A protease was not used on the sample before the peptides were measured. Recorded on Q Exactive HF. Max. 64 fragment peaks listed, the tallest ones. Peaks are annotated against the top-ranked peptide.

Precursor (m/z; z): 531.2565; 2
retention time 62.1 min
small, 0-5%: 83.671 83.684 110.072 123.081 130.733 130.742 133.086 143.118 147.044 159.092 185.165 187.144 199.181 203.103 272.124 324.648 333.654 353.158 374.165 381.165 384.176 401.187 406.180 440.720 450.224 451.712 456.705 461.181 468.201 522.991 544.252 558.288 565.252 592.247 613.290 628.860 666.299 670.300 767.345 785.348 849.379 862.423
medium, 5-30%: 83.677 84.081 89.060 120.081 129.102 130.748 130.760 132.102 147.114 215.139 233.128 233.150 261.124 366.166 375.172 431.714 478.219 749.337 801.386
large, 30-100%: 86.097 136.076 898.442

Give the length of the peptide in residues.
9 residues in total.

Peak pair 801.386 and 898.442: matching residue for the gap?
The two peaks differ by 97.056; this matches proline (P), residue mass 97.053.

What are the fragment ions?
* 132.102 = y1 +I
* 233.150 = y2 +T
* 558.288 = y5 +HST
* 801.386 = y7 +GW
* 898.442 = y8 +P
* 261.124 = b2 +YP
* 215.139 = y2-18
* 440.720 = y8-18^2+
* 406.180 = b7-18^2+
* 456.705 = b8-18^2+
* 233.128 = a2
* 203.103 = internal-TT
* 381.165 = internal-GWH
* 468.201 = internal-GWHS
* 478.219 = internal-PGWH
* 565.252 = internal-PGWHS
* 666.299 = internal-PGWHST
* 86.097 = imm L/I
* 110.072 = imm H
* 136.076 = imm Y
* 159.092 = imm W

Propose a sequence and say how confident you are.
YPGWHSTTI
Estimated confidence: very strong, 98%

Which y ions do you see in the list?
y1, y2, y5, y7 and y8.

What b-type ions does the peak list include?
b2.

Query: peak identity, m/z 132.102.
The identity of the m/z 132.102 peak is y1: the last residue (I), charge 1+.

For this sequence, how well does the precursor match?
Since the calculated m/z is 531.2562, the error works out to +0.6 ppm.